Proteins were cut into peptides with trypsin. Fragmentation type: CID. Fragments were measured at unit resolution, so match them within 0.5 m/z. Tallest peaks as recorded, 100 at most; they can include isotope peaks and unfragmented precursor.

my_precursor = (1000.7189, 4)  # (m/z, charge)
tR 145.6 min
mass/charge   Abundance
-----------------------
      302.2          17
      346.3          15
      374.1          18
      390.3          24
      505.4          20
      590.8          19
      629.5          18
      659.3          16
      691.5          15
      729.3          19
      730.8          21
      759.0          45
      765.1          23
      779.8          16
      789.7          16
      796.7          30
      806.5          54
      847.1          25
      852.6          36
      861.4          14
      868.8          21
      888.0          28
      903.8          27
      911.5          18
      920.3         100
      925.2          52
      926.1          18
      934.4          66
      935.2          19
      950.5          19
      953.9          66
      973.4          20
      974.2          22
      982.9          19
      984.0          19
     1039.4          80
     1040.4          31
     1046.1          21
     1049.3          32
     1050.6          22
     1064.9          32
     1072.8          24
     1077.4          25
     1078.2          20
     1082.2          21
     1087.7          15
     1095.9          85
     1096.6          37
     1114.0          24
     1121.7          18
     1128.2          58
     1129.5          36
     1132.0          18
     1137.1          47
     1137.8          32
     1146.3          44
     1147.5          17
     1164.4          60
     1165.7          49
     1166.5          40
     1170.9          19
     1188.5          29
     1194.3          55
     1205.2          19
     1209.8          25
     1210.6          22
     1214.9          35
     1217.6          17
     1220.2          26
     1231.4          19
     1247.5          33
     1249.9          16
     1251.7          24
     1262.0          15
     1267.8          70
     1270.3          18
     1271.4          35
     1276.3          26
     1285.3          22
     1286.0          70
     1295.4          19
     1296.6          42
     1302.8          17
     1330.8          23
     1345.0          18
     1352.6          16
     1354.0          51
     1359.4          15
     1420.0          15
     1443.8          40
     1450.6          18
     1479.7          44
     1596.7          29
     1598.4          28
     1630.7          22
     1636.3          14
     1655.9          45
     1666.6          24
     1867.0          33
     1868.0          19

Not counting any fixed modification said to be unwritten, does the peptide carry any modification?
None to report.

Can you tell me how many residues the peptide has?
Peptide length = 34 residues.

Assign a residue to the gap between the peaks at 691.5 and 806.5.
Here the gap is 115.0, a match for aspartate (D) with its residue mass of 115.0.

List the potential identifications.
TAAEQVDYLEQLVDKYPIITIEDGMDENDWDGWK, probability 0.99

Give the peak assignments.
{"346.3": "y5^2", "390.3": "y3", "505.4": "y4", "691.5": "y5", "806.5": "y6", "852.6": "b15^2", "861.4": "b8-NH3", "920.3": "y7", "934.4": "b16^2", "973.4": "b9-H2O or b17-H2O^2", "982.9": "b17^2", "1039.4": "b18^2", "1049.3": "y8", "1095.9": "b19^2 or y27^3", "1137.1": "b20-H2O^2", "1146.3": "b20^2", "1164.4": "y9", "1295.4": "y10", "1352.6": "y11", "1450.6": "y12-NH3", "1596.7": "y13", "1867.0": "b16", "1868.0": "b16 M+1"}

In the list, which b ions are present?
b15, b16, b17, b18 and b20.

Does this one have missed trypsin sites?
The sequence shows 1: after K15.

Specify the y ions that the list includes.
y3, y4, y5, y6, y7, y8, y9, y10, y11 and y13.